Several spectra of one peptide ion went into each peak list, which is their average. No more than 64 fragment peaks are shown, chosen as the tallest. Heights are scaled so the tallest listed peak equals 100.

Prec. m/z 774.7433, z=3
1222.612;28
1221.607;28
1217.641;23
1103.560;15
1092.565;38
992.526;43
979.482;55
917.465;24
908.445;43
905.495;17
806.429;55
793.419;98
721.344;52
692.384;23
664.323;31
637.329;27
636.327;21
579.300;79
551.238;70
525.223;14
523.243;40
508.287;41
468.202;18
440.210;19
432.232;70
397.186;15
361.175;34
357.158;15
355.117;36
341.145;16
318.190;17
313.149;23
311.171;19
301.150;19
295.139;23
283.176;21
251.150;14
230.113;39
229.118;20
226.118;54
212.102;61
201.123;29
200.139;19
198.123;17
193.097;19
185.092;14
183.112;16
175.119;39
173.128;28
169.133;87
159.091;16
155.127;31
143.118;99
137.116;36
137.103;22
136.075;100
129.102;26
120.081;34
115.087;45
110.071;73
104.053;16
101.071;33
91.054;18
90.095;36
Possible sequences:
1. AVPVC(+57.02)GHLGLTPQSVNIFGGYK(+8.01), probable, 90%
Calculated mass: 2321.2082 Da
Share of listed intensity explained: 48%
Backbone bonds with an ion: 10 of 21
Protein match: 3-methyl-2-oxobutanoate hydroxymethyltransferase (panB, P31057)
Residues: 130-151
Explained peaks:
- 101.071: Q immonium
- 110.071: H immonium
- 120.081: F immonium
- 136.075: Y immonium
- 137.116: y1-H2O
- 143.118: a2
- 155.127: y1
- 295.139: int(PQS-H2O)
- 301.150: int(SVN)
- 313.149: int(PQS)
- 318.190: y2
- 355.117: int(C(+57.02)GH)
- 357.158: int(PVC(+57.02))
- 361.175: b7 2+
- 432.232: y4
- 468.202: int(C(+57.02)GHL)
- 551.238: int(PVC(+57.02)GH)
- 579.300: y5
- 664.323: int(PVC(+57.02)GHL)
- 692.384: y6
- 721.344: b7
- 806.429: y7
- 905.495: y8
- 992.526: y9
- 1103.560: y10-NH3
- 1217.641: y11

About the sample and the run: This one is from Escherichia coli. Fragmentation type: HCD.